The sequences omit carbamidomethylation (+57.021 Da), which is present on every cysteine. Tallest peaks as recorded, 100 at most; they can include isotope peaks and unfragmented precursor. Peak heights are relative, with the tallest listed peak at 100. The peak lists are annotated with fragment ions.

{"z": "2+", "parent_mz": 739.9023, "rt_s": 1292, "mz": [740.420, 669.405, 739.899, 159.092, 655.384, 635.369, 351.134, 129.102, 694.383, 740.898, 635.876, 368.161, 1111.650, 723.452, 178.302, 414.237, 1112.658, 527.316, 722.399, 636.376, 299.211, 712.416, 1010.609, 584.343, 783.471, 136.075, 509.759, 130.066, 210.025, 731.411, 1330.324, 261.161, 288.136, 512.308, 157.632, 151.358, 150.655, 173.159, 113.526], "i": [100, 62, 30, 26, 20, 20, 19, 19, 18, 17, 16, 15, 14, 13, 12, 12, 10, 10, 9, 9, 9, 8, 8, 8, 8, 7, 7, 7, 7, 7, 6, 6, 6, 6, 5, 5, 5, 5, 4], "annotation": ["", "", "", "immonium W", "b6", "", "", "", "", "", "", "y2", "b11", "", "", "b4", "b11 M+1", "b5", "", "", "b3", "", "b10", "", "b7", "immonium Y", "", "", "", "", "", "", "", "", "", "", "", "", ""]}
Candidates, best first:
1. KGLDIQKVAGTWY, almost certain
PTMs: none
Elemental formula: C69H107N17O19
Monoisotopic mass: 1477.7929 Da
Precursor mass error: -1.9 ppm
Share of listed intensity explained: 24%
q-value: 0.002
Protein: Beta-lactoglobulin (LGB, P02754)
Position in protein: 24-36
Taxon: Bos taurus
Measured neutral mass: 1477.790 Da
Specificity: one end was not made by the enzyme

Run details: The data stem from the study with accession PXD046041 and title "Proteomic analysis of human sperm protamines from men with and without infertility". Source organism: Homo sapiens. The protease here was chymotrypsin. The measurements were made on Orbitrap Fusion Lumos.